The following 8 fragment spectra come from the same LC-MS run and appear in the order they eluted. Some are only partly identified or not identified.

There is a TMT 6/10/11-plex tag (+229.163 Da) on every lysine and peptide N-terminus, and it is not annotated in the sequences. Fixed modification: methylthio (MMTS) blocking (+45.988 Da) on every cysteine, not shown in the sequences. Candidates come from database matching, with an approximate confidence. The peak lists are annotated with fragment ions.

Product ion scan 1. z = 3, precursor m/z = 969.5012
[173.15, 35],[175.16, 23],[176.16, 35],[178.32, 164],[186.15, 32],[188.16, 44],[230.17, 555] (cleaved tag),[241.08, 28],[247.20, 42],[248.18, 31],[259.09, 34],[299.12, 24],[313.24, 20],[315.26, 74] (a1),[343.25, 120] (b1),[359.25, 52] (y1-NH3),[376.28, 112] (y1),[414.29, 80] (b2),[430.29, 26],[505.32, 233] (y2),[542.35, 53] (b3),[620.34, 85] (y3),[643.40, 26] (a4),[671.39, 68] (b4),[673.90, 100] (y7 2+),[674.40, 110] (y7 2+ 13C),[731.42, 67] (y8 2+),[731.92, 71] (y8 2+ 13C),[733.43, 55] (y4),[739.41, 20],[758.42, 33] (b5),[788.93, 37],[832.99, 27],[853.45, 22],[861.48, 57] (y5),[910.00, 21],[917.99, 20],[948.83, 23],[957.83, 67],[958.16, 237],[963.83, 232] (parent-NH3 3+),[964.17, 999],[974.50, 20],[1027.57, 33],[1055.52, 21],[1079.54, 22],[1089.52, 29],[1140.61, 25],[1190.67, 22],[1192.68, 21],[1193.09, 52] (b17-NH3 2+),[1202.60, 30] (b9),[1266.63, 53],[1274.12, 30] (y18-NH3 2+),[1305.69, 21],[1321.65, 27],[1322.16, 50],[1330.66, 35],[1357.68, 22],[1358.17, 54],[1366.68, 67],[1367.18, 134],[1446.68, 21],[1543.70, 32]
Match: LAQEST[Dehydrated]M[Oxidation]DVENDKQQLDEK - about even, 45%; alternatively LAQESTM[Oxidation]D[Dehydrated]VENDKQQLDEK - less likely, 30%

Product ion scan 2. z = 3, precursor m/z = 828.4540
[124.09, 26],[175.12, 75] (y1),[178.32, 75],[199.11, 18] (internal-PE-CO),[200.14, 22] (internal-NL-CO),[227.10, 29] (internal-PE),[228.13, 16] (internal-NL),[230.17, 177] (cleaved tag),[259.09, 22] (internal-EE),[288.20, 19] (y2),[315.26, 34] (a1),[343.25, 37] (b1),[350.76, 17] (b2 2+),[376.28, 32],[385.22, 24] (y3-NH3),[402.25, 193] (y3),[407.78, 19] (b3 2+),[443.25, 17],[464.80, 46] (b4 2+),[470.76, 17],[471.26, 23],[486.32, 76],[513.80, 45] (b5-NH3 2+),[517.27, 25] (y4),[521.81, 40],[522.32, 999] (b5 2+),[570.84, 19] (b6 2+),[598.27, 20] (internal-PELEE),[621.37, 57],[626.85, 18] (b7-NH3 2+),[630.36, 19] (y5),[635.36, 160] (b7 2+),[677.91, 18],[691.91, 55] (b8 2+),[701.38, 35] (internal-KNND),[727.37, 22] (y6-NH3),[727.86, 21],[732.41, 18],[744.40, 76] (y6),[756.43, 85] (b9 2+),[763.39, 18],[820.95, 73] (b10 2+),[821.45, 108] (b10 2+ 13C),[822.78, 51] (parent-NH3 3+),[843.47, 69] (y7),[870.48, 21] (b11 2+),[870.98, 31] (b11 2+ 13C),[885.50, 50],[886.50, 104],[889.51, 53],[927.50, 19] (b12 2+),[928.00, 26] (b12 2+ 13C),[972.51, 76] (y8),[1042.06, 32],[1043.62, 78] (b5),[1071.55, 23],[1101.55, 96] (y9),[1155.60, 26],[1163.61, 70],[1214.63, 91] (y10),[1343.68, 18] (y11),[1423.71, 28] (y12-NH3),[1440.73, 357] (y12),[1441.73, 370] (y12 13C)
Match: IKNNDPELEEVNLN[Deamidated]NIR - almost certain, 99%

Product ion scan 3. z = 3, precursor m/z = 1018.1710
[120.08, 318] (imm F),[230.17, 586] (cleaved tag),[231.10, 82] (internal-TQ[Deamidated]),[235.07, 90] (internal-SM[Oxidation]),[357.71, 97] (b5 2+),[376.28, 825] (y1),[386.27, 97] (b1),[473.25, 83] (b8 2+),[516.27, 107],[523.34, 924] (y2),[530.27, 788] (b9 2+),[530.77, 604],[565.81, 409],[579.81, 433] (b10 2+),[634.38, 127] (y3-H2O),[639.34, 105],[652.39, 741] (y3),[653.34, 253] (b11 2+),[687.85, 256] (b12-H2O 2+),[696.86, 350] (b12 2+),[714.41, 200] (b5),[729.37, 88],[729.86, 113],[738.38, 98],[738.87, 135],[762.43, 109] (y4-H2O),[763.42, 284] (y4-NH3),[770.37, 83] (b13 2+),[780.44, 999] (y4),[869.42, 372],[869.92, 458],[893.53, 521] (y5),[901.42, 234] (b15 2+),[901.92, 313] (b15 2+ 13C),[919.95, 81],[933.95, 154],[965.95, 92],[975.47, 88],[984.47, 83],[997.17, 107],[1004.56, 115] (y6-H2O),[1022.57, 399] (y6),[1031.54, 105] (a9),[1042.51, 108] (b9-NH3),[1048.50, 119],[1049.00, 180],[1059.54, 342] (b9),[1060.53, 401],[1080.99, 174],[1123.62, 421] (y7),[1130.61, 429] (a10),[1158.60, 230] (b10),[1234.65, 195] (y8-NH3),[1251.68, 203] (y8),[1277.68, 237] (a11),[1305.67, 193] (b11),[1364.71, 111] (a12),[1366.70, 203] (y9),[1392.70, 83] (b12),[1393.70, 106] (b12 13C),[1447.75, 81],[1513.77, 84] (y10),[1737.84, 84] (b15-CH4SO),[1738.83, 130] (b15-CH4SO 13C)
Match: RAGAEGSSNVFSM[Oxidation]FDQTQ[Deamidated]IQEFK - almost certain, 99%

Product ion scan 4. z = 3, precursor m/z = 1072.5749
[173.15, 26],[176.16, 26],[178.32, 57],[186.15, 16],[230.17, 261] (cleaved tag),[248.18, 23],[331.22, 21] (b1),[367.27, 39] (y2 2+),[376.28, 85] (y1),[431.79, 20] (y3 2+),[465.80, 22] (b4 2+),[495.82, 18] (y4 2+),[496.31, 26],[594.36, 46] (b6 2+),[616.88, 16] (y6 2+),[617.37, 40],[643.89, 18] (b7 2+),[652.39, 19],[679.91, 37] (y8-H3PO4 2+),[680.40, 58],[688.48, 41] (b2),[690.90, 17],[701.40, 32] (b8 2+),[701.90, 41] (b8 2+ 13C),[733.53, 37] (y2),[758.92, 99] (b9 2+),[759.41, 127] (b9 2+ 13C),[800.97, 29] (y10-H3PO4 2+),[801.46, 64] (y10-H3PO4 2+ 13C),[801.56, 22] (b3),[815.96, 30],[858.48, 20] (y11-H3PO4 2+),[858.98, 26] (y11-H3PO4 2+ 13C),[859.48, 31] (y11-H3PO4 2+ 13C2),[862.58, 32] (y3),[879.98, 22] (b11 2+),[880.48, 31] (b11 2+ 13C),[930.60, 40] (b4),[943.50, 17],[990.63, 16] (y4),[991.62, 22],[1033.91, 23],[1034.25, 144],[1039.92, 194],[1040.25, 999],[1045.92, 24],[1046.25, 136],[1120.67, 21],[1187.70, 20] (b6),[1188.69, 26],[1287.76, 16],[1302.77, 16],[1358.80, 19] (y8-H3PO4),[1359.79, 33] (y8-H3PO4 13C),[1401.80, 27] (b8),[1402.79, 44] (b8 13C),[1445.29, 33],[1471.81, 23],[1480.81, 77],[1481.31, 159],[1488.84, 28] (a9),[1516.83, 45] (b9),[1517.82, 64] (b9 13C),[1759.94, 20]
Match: TKLEQQ[Deamidated]VDDLEGS[Phospho]LEQEKK at M+1 - about even, 55%; alternatively TKLEQ[Deamidated]QVDDLEGS[Phospho]LEQEKK at M+1 - less likely, 35%

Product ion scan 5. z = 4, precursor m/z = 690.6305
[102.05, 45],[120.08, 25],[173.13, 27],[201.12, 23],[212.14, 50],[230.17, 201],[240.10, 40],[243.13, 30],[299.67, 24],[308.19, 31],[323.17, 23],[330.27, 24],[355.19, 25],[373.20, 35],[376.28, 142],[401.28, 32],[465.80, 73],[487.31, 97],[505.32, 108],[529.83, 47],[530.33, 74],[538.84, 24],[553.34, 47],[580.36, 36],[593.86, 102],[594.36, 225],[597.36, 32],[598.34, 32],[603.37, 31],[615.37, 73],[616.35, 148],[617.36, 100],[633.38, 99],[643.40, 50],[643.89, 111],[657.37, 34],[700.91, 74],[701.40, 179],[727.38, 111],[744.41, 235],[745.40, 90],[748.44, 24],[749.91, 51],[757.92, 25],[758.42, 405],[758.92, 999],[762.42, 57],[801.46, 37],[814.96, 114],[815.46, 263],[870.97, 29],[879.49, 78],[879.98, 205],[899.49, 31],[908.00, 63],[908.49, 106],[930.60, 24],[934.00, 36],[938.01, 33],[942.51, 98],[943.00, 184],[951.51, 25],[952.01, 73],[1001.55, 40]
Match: no confident match

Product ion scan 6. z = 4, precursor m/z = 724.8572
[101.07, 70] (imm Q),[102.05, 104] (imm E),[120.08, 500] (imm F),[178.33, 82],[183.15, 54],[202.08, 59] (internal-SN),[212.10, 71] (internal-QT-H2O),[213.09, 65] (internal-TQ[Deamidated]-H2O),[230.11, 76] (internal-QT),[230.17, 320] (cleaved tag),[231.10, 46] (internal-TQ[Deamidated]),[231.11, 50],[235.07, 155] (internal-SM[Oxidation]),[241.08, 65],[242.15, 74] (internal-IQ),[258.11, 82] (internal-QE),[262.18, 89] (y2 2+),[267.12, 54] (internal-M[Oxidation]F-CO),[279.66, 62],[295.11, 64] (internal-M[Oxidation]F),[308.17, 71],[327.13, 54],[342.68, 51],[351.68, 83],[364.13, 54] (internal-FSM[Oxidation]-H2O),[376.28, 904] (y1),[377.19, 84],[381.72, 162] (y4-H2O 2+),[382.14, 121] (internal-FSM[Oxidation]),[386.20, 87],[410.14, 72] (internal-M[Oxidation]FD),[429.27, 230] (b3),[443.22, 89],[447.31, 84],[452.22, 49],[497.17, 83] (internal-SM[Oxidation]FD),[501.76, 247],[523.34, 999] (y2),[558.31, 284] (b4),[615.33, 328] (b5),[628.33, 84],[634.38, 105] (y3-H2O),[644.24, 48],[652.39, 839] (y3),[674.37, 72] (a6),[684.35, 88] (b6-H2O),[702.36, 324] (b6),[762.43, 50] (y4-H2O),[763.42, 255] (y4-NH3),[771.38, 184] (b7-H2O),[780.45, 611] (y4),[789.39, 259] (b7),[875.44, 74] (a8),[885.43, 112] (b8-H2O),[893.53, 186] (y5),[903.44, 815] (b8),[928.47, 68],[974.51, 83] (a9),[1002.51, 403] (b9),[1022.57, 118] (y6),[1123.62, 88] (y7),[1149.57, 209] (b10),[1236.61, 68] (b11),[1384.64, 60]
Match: AGAEGSSNVFSM[Oxidation]FDQTQ[Deamidated]IQEFK - highly likely, 90%

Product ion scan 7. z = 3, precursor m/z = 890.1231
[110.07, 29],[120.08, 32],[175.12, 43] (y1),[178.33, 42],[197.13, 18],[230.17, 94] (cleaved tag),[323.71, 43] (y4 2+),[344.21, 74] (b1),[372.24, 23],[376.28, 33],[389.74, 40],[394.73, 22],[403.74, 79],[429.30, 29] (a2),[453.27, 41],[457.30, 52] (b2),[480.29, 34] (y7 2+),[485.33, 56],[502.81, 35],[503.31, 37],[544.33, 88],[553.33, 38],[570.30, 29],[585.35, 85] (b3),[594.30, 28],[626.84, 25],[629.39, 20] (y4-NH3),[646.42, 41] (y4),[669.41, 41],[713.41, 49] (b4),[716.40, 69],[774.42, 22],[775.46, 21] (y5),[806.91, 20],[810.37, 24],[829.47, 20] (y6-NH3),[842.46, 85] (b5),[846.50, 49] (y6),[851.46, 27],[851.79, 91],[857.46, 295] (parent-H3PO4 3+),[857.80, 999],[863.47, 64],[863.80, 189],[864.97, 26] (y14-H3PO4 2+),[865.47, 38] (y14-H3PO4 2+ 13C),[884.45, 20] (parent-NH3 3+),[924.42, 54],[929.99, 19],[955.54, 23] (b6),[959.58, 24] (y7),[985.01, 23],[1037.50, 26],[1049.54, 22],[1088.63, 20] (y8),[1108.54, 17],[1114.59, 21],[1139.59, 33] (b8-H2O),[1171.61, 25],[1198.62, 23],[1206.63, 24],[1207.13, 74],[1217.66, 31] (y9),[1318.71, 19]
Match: NLQQEISDLT[Phospho]EQ[Deamidated]IAEGGKR - more likely than not, 80%; alternatively NLQQEIS[Phospho]DLTEQIAEGGKR at M+1 - less likely, 10%

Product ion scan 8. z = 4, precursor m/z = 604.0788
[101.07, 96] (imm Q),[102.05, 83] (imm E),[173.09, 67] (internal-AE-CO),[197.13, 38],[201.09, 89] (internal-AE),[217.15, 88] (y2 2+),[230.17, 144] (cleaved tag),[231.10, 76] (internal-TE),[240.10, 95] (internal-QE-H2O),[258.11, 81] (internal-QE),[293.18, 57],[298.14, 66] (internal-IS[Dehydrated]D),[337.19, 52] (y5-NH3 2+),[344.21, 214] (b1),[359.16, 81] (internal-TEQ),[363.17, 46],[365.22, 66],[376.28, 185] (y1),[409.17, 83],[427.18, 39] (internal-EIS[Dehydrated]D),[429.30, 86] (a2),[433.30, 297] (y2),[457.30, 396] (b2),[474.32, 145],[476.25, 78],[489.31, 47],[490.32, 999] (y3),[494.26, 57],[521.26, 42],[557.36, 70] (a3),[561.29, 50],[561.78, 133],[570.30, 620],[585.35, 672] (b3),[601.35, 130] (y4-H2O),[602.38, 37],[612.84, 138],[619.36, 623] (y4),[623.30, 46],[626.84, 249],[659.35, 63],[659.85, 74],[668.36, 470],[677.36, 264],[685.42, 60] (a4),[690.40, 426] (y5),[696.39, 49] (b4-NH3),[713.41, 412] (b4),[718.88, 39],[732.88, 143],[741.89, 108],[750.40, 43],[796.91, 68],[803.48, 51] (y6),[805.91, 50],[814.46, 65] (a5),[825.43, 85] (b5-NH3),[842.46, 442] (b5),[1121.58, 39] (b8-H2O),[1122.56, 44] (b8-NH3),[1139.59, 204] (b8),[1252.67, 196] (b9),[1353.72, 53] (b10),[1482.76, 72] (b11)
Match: NLQQEIS[Dehydrated]DLTEQIAEGGK - more likely than not, 65%; alternatively NLQQEISD[Dehydrated]LTEQIAEGGK - less likely, 20%

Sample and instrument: Derived from Mus musculus. The study asks how the natural compound Corylin delays aging in mice, using proteome, phosphoproteome and lysine acetylome profiling of quadriceps, kidney and liver from male and female mice. Young, aged, and aged Corylin-treated mice are compared, with samples multiplexed by TMT 10-plex labeling alongside a pooled reference channel. These runs are the phosphoproteome part. Recorded for this sample: strain: C57BL/6J; material: quadriceps muscle; extract: TiO2 phosphopeptide enrichment (acetyl-lysine flow-through); sex: female; mixed groups: young, aged, aged + Corylin, pooled reference. Digestion protease: trypsin. Which instrument? Orbitrap Fusion Lumos.